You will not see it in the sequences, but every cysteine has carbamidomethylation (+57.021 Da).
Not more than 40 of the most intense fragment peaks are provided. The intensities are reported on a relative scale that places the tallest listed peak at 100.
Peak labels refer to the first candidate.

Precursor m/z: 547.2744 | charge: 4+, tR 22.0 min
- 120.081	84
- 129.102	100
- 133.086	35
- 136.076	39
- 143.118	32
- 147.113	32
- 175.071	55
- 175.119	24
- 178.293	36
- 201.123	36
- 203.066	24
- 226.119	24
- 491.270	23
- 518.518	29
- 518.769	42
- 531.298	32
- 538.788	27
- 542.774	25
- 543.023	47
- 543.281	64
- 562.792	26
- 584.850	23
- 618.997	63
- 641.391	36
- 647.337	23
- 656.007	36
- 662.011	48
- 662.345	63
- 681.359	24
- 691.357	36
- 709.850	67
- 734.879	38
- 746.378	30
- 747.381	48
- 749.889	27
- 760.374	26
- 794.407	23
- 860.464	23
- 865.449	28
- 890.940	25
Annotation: [(147.11, "y(1) +K"), (681.36, "y(11)(2+)"), (749.89, "y(12)(2+) +H"), (619.00, "y(15)(3+) +LDK"), (662.01, "y(16)(3+) +E"), (518.52, "y(17)(4+) +S"), (203.07, "b(2) +DS"), (890.94, "b(15)(2+)"), (129.10, "y(1)-H2O"), (175.07, "a(2)"), (542.77, "p-H2O(4+)"), (543.02, "p-NH3(4+)"), (518.77, "y(17)(4+) iso1"), (662.35, "y(16)(3+) iso1")]
Best match: DSELDKHLESRVEEIMQK
Estimated confidence: 0.90
Elemental formula: C91H152N26O34S
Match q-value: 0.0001
Protein: Protein phosphatase 1B (Ppm1b, P36993)
Species: Mus musculus
Residues whose order the peaks leave open: L4-K6, L8-I15, M16-Q17

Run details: Taxonomy: Mus musculus. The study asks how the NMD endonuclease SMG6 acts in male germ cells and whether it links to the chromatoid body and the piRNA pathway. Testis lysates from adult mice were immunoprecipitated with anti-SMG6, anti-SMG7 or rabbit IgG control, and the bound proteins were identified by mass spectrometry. The sample: material: chromatoid body from testis; genotype: control (Smg6 floxed, Ngn3-Cre negative); extract: DDX4 immunoprecipitation (chromatoid body isolation). Proteins were cut into peptides with trypsin. Fragmentation was carried out by HCD, with LTQ Orbitrap Elite as the instrument.